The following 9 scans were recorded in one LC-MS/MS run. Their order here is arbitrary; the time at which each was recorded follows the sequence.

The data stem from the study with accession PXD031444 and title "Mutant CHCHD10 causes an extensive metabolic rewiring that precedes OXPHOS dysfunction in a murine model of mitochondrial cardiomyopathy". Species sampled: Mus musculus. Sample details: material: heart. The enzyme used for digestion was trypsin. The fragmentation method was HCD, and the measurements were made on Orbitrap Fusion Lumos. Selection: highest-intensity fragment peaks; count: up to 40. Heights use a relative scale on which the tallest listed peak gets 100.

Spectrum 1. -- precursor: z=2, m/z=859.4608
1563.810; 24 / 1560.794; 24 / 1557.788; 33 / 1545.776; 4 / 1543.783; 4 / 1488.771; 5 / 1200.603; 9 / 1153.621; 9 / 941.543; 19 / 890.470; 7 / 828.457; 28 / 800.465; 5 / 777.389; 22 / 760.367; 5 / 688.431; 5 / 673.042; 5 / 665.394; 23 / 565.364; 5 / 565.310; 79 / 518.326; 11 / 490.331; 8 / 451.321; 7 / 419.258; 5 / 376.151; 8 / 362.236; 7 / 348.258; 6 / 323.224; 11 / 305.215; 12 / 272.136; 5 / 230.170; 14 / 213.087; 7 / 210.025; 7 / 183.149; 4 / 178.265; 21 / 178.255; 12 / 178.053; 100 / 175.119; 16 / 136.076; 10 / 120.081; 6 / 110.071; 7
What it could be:
1. (tmtpro)-GGVFYIPDYLNR (90%)
Fragment matches: 120.081 (imm(F)) | 136.076 (imm(Y)) | 175.119 (y1) | 213.087 (internal-PD) | 272.136 (y2-17) | 305.215 (whole tag) | 362.236 (b1) | 376.151 (internal-PDY) | 419.258 (b2) | 490.331 (a3) | 518.326 (b3) | 565.310 (y4) | 665.394 (b4) | 760.367 (y6-17) | 777.389 (y6) | 800.465 (a5) | 828.457 (b5) | 890.470 (y7) | 941.543 (b6) | 1153.621 (b8) | 1200.603 (y9)
RT (min): 85.9

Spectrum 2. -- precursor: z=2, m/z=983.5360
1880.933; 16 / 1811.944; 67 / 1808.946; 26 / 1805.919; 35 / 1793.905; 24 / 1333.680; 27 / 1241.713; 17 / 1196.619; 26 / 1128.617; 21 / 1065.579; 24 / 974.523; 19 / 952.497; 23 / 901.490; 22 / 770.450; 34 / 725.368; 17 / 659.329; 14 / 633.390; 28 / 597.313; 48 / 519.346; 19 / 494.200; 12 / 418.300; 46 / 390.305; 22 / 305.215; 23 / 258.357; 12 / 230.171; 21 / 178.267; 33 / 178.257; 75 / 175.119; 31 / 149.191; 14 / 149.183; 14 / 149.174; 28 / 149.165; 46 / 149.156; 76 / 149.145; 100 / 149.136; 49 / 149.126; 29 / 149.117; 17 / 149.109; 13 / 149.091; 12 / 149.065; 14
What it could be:
1. (tmtpro)-LTNHMINLQPSHTR (99%)
Fragment matches: 175.119 (y1) | 305.215 (whole tag) | 390.305 (a1) | 418.300 (b1) | 519.346 (b2) | 597.313 (y5) | 633.390 (b3) | 725.368 (y6) | 770.450 (b4) | 901.490 (b5) | 952.497 (y8) | 974.523 (parent-18^2) | 1065.579 (y9) | 1128.617 (b7) | 1196.619 (y10) | 1241.713 (b8) | 1333.680 (y11)
RT (min): 39.9

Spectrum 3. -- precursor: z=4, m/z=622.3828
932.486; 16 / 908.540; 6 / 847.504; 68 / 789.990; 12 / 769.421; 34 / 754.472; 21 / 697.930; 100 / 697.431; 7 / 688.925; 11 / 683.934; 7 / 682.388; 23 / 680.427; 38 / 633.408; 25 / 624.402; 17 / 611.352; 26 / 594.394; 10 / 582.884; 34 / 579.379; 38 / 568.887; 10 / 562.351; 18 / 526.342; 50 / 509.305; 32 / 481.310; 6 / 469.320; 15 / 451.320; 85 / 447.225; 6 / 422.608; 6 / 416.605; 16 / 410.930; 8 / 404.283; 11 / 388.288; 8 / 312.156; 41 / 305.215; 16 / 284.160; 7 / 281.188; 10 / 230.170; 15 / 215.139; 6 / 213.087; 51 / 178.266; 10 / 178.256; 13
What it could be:
1. (tmtpro)-VTK(tmtpro)NITEIADLTQK(tmtpro) (99%)
Fragment matches: 215.139 (internal-IT) | 305.215 (whole tag) | 404.283 (b1) | 451.320 (y1) | 469.320 (b3^2) | 526.342 (b4^2) | 562.351 (y2-17) | 579.379 (y2) | 582.884 (b5^2) | 611.352 (y8^2) | 624.402 (b6-18^2) | 633.408 (b6^2) | 680.427 (y3) | 688.925 (b7-18^2) | 697.930 (b7^2) | 754.472 (b8^2) | 789.990 (b9^2) | 847.504 (b10^2) | 908.540 (y5)
RT (min): 74.5

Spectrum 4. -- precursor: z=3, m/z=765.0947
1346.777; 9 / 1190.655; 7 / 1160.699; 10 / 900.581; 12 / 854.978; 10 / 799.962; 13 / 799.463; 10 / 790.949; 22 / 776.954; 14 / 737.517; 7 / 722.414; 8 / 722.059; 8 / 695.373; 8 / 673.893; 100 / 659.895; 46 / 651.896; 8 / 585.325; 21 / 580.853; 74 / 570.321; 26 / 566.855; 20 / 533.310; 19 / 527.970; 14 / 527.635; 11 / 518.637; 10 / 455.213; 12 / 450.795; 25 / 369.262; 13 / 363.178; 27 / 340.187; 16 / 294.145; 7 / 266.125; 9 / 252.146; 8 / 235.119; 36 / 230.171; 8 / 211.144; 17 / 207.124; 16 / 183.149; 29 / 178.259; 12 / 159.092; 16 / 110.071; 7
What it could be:
1. (tmtpro)-K(tmtpro)YPYWPHQPIENL (99%)
Fragment matches: 110.071 (imm(H)) | 159.092 (imm(W)) | 183.149 (internal-PI-28) | 207.124 (internal-PH-28) | 211.144 (internal-PI) | 235.119 (internal-PH) | 266.125 (internal-HQ) | 340.187 (internal-PIE) | 363.178 (internal-PHQ) | 369.262 (b1^2) | 450.795 (b2^2) | 580.853 (b4^2) | 585.325 (y5) | 673.893 (b5^2) | 695.373 (y6-18) | 722.414 (b6^2) | 737.517 (b1) | 790.949 (b7^2) | 854.978 (b8^2) | 900.581 (b2) | 1160.699 (b4) | 1346.777 (b5)
RT (min): 68.6

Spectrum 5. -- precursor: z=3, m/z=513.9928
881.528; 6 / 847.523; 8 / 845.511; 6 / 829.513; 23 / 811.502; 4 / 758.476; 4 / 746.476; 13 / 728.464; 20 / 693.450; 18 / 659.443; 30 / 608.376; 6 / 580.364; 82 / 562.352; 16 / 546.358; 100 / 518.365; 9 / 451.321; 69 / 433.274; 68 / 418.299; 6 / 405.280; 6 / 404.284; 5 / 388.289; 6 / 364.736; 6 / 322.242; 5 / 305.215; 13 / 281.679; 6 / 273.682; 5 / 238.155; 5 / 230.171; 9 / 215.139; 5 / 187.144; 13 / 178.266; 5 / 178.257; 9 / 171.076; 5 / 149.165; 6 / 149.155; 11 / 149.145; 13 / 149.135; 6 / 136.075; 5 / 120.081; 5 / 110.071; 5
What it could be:
1. (tmtpro)-QLLSTLEK(tmtpro) (99%)
Fragment matches: 187.144 (internal-TL-28) | 215.139 (internal-TL) | 281.679 (y2-18^2) | 305.215 (whole tag) | 405.280 (a1) | 433.274 (b1) | 451.321 (y1) | 518.365 (a2) | 546.358 (b2) | 562.352 (y2-18) | 580.364 (y2) | 659.443 (b3) | 693.450 (y3) | 728.464 (b4-18) | 746.476 (b4) | 829.513 (b5-18) | 847.523 (b5) | 881.528 (y5)
RT (min): 67.6

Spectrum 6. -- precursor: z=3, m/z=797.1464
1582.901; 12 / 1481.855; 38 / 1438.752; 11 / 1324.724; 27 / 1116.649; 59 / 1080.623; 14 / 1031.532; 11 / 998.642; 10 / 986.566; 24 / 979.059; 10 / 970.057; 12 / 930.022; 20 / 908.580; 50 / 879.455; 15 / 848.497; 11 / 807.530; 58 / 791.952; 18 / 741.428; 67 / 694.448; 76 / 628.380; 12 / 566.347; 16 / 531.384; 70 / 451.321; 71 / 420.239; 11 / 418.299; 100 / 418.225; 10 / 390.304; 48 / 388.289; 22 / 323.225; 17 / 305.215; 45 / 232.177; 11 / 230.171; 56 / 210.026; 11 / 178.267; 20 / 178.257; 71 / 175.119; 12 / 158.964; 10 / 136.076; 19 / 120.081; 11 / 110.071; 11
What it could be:
1. (tmtpro)-ILYLTPEQEK(tmtpro)DK(tmtpro) (99%)
Fragment matches: 136.076 (imm(Y)) | 305.215 (whole tag) | 390.304 (a1) | 418.299 (b1) | 451.321 (y1) | 531.384 (b2) | 566.347 (y2) | 628.380 (y5^2) | 694.448 (b3) | 741.428 (y7^2) | 791.952 (y8^2) | 807.530 (b4) | 848.497 (y9^2) | 908.580 (b5) | 930.022 (y10^2) | 970.057 (b11^2) | 986.566 (y11^2) | 998.642 (y3) | 1031.532 (internal-PEQEK(tmtpro)D) | 1481.855 (y7) | 1582.901 (y8)
RT (min): 64.7

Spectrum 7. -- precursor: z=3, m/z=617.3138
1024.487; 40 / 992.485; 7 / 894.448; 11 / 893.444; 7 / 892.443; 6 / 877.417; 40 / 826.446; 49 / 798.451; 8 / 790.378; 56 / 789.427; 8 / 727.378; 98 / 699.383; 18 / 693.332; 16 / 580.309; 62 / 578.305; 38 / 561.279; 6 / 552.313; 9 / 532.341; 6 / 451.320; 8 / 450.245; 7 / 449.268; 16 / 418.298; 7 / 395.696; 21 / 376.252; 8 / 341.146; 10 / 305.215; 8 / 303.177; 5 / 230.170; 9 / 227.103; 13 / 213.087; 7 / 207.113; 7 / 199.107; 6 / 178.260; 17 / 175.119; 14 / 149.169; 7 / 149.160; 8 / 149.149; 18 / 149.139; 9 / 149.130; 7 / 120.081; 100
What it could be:
1. (tmtpro)-GSMFVFSPDQFQR (99%)
Fragment matches: 120.081 (imm(F)) | 175.119 (y1) | 213.087 (internal-PD) | 303.177 (y2) | 305.215 (whole tag) | 341.146 (internal-PDQ) | 395.696 (y6^2) | 449.268 (b2) | 450.245 (y3) | 552.313 (a3) | 561.279 (y4-17) | 578.305 (y4) | 580.309 (b3) | 693.332 (y5) | 699.383 (a4) | 727.378 (b4) | 790.378 (y6) | 798.451 (a5) | 826.446 (b5) | 877.417 (y7) | 1024.487 (y8)
RT (min): 80.3

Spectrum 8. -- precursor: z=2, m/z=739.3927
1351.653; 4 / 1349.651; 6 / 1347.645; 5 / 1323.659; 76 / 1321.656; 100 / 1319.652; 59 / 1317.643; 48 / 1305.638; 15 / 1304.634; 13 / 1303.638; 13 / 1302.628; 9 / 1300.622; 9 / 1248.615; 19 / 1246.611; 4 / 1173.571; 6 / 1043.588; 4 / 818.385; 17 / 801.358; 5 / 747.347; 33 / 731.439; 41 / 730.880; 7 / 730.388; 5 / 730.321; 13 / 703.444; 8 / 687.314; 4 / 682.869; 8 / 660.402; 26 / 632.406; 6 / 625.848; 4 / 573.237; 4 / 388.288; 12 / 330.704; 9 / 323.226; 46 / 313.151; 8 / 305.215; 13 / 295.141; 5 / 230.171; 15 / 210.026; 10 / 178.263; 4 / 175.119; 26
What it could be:
1. (ac)-ANK(tmtpro)APSQMER (99%)
Fragment matches: 175.119 (y1) | 295.141 (internal-PSQ-18) | 305.215 (whole tag) | 313.151 (internal-PSQ) | 573.237 (internal-PSQME) | 625.848 (y8^2) | 632.406 (a3) | 660.402 (b3) | 682.869 (y9^2) | 703.444 (a4) | 730.321 (y6-17) | 730.388 (parent-18^2) | 730.880 (parent-17^2) | 731.439 (b4) | 747.347 (y6) | 801.358 (y7-17) | 818.385 (y7) | 1043.588 (b7)
RT (min): 19.3

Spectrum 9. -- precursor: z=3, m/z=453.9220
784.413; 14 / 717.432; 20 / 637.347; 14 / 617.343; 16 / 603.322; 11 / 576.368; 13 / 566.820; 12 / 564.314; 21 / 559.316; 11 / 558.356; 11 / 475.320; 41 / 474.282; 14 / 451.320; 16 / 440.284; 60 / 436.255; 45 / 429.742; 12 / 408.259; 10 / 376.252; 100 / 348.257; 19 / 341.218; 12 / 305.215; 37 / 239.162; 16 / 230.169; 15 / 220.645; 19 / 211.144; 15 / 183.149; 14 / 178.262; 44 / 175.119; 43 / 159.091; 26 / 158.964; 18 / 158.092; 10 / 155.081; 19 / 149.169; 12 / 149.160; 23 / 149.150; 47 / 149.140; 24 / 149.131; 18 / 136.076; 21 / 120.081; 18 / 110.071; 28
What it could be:
1. (tmtpro)-RDFYWLR (98%)
Fragment matches: 120.081 (imm(F)) | 136.076 (imm(Y)) | 158.092 (y1-17) | 159.091 (imm(W)) | 175.119 (y1) | 305.215 (whole tag) | 474.282 (y3) | 559.316 (b2-17) | 637.347 (y4) | 784.413 (y5)
RT (min): 55.9